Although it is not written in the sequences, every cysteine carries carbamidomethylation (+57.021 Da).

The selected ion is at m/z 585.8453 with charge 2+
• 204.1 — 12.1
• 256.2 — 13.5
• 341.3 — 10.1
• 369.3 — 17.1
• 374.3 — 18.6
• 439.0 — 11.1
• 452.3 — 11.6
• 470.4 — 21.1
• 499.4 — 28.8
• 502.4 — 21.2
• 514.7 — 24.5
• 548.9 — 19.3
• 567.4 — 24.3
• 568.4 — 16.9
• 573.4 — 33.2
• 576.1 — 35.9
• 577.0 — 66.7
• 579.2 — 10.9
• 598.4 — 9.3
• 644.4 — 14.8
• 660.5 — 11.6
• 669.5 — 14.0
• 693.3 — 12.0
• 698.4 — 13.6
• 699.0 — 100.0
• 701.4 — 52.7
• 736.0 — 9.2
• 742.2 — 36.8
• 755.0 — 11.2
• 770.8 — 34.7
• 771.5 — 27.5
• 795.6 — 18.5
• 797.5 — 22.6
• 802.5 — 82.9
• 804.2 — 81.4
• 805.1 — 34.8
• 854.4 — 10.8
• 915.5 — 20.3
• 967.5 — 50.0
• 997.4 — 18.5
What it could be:
* AALITGAAQGLGK (almost certain, 99%)
Elemental formula: C51H91N15O16
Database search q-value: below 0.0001
Neutral mass: 1169.676 Da
Assignments:
• 204.1 — 12.1 "y2"
• 256.2 — 13.5 "b3"
• 341.3 — 10.1 "a4"
• 369.3 — 17.1 "b4"
• 374.3 — 18.6 "y4"
• 439.0 — 11.1 "none"
• 452.3 — 11.6 "b5-H2O"
• 470.4 — 21.1 "b5"
• 499.4 — 28.8 "a6"
• 502.4 — 21.2 "y5"
• 514.7 — 24.5 "none"
• 548.9 — 19.3 "none"
• 567.4 — 24.3 "none"
• 568.4 — 16.9 "none"
• 573.4 — 33.2 "y6"
• 576.1 — 35.9 "none"
• 577.0 — 66.7 "parent-H2O^2"
• 579.2 — 10.9 "none"
• 598.4 — 9.3 "b7"
• 644.4 — 14.8 "y7"
• 660.5 — 11.6 "none"
• 669.5 — 14.0 "b8"
• 693.3 — 12.0 "none"
• 698.4 — 13.6 "none"
• 699.0 — 100.0 "none"
• 701.4 — 52.7 "y8"
• 736.0 — 9.2 "none"
• 742.2 — 36.8 "none"
• 755.0 — 11.2 "none"
• 770.8 — 34.7 "none"
• 771.5 — 27.5 "none"
• 795.6 — 18.5 "none"
• 797.5 — 22.6 "b9"
• 802.5 — 82.9 "y9"
• 804.2 — 81.4 "none"
• 805.1 — 34.8 "none"
• 854.4 — 10.8 "b10"
• 915.5 — 20.3 "y10"
• 967.5 — 50.0 "b11"
• 997.4 — 18.5 "none"

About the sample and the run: The biological source of the sample is Magallana gigas. Recorded for this sample: material: gill mitochondria; extract: phosphoprotein-enriched mitochondrial proteins. Enzymatic digestion was performed using trypsin. Fragment tolerance: 0.5 m/z.